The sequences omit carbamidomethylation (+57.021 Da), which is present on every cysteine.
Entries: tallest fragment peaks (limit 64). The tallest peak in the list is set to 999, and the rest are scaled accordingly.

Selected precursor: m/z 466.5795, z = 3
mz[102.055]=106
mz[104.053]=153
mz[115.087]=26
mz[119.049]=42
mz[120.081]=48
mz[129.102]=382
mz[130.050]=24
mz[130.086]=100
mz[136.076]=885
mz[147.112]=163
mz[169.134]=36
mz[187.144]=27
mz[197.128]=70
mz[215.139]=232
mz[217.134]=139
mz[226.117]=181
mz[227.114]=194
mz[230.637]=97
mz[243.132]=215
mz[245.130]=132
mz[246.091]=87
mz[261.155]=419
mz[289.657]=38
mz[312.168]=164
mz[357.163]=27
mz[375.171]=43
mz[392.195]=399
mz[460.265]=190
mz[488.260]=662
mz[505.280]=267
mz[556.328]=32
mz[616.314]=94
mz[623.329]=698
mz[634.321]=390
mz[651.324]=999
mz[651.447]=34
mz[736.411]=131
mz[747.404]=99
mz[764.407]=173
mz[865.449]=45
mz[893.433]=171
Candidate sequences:
- SRPFYLEIMNK, probability 0.99
Monoisotopic mass: 1396.7173 Da | Precursor mass error: -0.5 ppm | Intensity explained: 88% | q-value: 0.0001 | From protein: Sugar-phosphatase (yidA, A0AAX1K5X3) | Taxon: Streptococcus mutans | Order taken from the database: S1-F4
Fragment annotation: 102.055 = E immonium | 104.053 = M immonium | 120.081 = F immonium | 129.102 = y_1-H2O | 130.086 = y_1-NH3 | 136.076 = Y immonium | 147.112 = y_1 | 215.139 = int(LE-CO) | 217.134 = int(PF-CO) | 227.114 = b_2-NH3 | 243.132 = int(LE) | 245.130 = int(PF) | 246.091 = int(MN) | 261.155 = y_2 | 375.171 = y_3-NH3 | 392.195 = y_3 | 460.265 = a_4 | 488.260 = b_4 | 505.280 = y_4 | 616.314 = y_5-H2O | 623.329 = a_5 | 634.321 = y_5 | 651.324 = b_5 | 736.411 = a_6 | 747.404 = y_6 | 764.407 = b_6

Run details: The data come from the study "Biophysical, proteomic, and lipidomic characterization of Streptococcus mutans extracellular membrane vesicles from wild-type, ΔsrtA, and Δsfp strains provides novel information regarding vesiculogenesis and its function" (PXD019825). This sample is of Streptococcus mutans serotype C origin. The sample: material: cytoplasmic membrane; medium: Terleckyj defined medium; genotype: sfp deletion. Cleaved with trypsin. MS instrument: Q Exactive HF.